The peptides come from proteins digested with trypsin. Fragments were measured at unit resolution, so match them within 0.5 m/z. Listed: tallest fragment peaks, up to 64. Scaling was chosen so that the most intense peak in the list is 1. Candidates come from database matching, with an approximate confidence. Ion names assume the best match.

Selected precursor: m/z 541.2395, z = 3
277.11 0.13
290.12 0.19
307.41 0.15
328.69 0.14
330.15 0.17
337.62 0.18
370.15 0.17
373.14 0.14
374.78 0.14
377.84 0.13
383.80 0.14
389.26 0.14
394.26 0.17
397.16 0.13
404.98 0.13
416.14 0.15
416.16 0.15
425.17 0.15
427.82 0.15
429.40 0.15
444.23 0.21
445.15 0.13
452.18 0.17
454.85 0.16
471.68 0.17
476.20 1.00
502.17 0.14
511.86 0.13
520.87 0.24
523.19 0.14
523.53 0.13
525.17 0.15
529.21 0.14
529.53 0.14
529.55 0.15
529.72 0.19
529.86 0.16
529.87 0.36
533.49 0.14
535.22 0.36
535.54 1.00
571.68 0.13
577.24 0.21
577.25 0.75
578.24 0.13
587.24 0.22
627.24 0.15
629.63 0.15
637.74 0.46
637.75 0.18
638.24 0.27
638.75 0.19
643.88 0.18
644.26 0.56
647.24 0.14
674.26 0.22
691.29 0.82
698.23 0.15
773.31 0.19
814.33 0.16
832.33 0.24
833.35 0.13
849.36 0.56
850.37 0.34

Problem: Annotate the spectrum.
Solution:
y2 +DR	290.12
y3 +W	476.20
y4 +T	577.25
y5 +N	691.29
y7 +GT	849.36
y7(2+)	425.17
b2 +K[GG]S	330.15
b4 +PC[Carbamidomethyl]	587.24
b5 +G	644.26
b6 +E	773.31
b9(2+) +GTN	523.19
y5-NH3	674.26
b5-NH3	627.24
prec-H2O(3+)	535.54
y4 13C	578.24
y7 13C	850.37

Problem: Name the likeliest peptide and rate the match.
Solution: K[GG]SPC[Carbamidomethyl]GEGTNTWDR
ID confidence: 99%